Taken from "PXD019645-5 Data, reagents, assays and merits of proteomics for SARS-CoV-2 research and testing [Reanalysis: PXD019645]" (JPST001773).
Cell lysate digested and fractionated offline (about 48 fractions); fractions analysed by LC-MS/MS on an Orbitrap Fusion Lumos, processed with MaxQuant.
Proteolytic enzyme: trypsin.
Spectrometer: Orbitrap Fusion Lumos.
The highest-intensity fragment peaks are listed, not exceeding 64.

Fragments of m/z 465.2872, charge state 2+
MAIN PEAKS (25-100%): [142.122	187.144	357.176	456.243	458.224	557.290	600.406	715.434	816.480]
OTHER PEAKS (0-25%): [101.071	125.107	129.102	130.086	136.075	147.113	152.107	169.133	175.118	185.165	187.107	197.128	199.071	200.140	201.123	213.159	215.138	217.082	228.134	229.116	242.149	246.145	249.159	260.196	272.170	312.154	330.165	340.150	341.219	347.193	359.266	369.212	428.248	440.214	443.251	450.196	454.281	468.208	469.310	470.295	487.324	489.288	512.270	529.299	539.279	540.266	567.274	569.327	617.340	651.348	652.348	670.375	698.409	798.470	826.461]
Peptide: LTDLQVIK, probability 60%; or LTDLQVLK, probability 35%
The sequence fits with Ile and with Leu.
Fragment annotation (first sequence): 101.071 (imm Q), 129.102 (y1-H2O+), 130.086 (y1-NH3+), 147.113 (y1+), 185.165 (internal-VI-CO), 187.144 (a2+), 197.128 (b2-H2O+), 199.071 (internal-TD-H2O), 200.140 (internal-QV-CO), 201.123 (internal-DL-CO), 213.159 (internal-VI), 215.138 (b2+), 217.082 (internal-TD), 228.134 (internal-QV), 229.116 (internal-DL), 242.149 (internal-LQ), 260.196 (y2+), 312.154 (b3-H2O+), 330.165 (b3+), 341.219 (internal-LQV), 357.176 (internal-DLQ), 359.266 (y3+), 443.251 (b4+), 456.243 (internal-DLQV), 458.224 (internal-TDLQ), 469.310 (y4-H2O+), 470.295 (y4-NH3+), 487.324 (y4+), 600.406 (y5+), 670.375 (b6+), 698.409 (y6-NH3+), 715.434 (y6+), 798.470 (y7-H2O+), 816.480 (y7+)